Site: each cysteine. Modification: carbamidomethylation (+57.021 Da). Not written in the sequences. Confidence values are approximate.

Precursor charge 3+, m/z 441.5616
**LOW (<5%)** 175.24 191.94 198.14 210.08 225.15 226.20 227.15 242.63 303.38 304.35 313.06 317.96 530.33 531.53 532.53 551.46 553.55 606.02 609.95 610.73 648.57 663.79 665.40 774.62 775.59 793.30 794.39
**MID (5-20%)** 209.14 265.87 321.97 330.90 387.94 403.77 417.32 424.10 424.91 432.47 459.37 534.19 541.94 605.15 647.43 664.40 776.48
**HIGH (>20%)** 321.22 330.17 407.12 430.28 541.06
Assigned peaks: none made
Likeliest peptide: RFTVTIGEDER
Confidence: 0.90
Alternatives: nothing close
Monoisotopic mass: 1321.6626 Da
Precursor mass error: +0.3 ppm
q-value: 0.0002
From protein: Zinc finger CCCH domain-containing protein 18 (ZC3H18, Q86VM9)
Location: 329-339

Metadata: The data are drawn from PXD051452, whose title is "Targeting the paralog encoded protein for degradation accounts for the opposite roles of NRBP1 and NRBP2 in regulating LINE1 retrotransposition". The origin of the sample is Homo sapiens. Sample conditions: strain: MCF-7; material: cells; extract: immunoprecipitate, in-gel trypsin digest. Enzyme used for proteolysis: trypsin. MS2 resolution: low (0.5 m/z tolerance).